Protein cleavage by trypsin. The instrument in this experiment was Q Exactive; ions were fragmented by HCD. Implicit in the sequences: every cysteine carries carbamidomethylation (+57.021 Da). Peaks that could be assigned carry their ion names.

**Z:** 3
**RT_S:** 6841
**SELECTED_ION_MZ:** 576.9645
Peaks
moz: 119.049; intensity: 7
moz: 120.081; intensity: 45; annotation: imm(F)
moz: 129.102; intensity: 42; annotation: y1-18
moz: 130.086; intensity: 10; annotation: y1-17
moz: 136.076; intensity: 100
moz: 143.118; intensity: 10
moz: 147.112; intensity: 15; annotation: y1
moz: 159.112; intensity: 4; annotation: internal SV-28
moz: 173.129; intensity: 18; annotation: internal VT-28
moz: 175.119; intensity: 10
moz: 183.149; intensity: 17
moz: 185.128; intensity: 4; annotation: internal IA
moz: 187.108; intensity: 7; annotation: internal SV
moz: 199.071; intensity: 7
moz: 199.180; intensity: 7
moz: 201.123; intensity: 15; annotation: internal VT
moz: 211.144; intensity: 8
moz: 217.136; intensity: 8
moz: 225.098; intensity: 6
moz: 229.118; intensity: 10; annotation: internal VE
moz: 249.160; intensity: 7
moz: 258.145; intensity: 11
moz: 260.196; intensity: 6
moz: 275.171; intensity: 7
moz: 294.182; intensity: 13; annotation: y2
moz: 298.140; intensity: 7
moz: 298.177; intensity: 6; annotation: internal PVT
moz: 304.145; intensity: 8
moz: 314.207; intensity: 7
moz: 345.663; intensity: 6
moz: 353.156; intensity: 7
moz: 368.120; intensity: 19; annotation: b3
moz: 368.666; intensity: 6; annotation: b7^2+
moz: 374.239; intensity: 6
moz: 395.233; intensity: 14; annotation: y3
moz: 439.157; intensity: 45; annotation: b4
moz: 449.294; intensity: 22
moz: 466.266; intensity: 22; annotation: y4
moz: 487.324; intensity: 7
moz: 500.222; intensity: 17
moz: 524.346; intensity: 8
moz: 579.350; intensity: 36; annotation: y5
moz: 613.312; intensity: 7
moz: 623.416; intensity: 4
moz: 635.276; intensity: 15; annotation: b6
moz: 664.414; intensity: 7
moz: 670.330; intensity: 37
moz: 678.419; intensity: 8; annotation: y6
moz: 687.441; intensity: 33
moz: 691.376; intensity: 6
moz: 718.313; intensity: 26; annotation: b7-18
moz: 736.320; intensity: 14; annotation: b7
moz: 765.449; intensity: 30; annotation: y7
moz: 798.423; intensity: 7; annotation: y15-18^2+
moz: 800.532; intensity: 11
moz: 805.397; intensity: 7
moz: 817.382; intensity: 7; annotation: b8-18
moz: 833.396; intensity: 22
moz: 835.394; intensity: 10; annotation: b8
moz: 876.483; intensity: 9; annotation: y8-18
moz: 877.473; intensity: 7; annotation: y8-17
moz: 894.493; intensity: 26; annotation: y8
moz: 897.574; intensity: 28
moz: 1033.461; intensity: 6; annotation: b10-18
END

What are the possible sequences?
DDHAPVTVESVIATFK
Match confidence: 99%

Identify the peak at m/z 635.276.
Peak m/z 635.276 -> b6: the first 6 residues (DDHAPV), charge 1+.

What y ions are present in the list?
y1, y2, y3, y4, y5, y6, y7 and y8.

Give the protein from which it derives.
S-methyl-5'-thioadenosine phosphorylase (v1g214799, A7SN31), residues 222 to 237.